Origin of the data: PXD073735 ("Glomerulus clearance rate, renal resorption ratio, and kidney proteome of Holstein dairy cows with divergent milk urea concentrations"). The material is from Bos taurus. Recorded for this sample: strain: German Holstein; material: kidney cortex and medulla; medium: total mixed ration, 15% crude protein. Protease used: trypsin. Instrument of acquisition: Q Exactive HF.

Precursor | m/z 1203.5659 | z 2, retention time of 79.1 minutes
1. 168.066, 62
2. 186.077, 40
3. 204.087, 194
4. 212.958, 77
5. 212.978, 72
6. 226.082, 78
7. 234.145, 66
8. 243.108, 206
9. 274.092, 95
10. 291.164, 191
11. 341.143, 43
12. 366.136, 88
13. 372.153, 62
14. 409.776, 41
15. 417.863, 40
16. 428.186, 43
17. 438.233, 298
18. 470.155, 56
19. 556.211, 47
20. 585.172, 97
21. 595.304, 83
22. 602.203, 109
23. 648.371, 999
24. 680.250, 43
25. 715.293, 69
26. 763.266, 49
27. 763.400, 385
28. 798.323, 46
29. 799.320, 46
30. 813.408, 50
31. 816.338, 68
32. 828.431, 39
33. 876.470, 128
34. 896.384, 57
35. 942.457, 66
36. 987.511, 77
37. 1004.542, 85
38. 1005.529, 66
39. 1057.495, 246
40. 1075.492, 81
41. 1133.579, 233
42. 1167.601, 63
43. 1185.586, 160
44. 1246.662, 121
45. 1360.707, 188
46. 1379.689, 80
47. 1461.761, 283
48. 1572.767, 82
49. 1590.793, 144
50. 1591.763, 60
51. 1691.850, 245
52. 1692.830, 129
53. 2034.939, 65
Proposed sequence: NQEDDLTETNLEQIDPIFGSK
P(correct): 99%
PTMs: none
Formula: C102H160N26O41
Theoretical neutral mass: 2405.1234 Da
Precursor error: -2.6 ppm
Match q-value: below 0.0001
From protein: SLC3A2 protein (SLC3A2, Q08DL0)
Protein positions: 208-228
Species: Bos taurus
Observed mass: 2405.117 Da
Order not shown by the fragments: N1-Q2, P16-I17, S20-K21
Peak identities:
1. 168.066, 62 <unknown>
2. 186.077, 40 <unknown>
3. 204.087, 194 <unknown>
4. 212.958, 77 <unknown>
5. 212.978, 72 <unknown>
6. 226.082, 78 <b2-NH3>
7. 234.145, 66 <y2>
8. 243.108, 206 <b2>
9. 274.092, 95 <unknown>
10. 291.164, 191 <y3>
11. 341.143, 43 <unknown>
12. 366.136, 88 <unknown>
13. 372.153, 62 <b3>
14. 409.776, 41 <unknown>
15. 417.863, 40 <unknown>
16. 428.186, 43 <unknown>
17. 438.233, 298 <y4>
18. 470.155, 56 <b4-NH3>
19. 556.211, 47 <unknown>
20. 585.172, 97 <b5-NH3>
21. 595.304, 83 <unknown>
22. 602.203, 109 <b5>
23. 648.371, 999 <y6>
24. 680.250, 43 <unknown>
25. 715.293, 69 <b6>
26. 763.266, 49 <unknown>
27. 763.400, 385 <y7>
28. 798.323, 46 <b7-H2O>
29. 799.320, 46 <b7-NH3>
30. 813.408, 50 <unknown>
31. 816.338, 68 <b7>
32. 828.431, 39 <unknown>
33. 876.470, 128 <y8>
34. 896.384, 57 <unknown>
35. 942.457, 66 <unknown>
36. 987.511, 77 <y9-NH3>
37. 1004.542, 85 <y9>
38. 1005.529, 66 <unknown>
39. 1057.495, 246 <unknown>
40. 1075.492, 81 <unknown>
41. 1133.579, 233 <y10>
42. 1167.601, 63 <unknown>
43. 1185.586, 160 <unknown>
44. 1246.662, 121 <y11>
45. 1360.707, 188 <y12>
46. 1379.689, 80 <unknown>
47. 1461.761, 283 <y13>
48. 1572.767, 82 <y14-H2O>
49. 1590.793, 144 <y14>
50. 1591.763, 60 <unknown>
51. 1691.850, 245 <y15>
52. 1692.830, 129 <unknown>
53. 2034.939, 65 <unknown>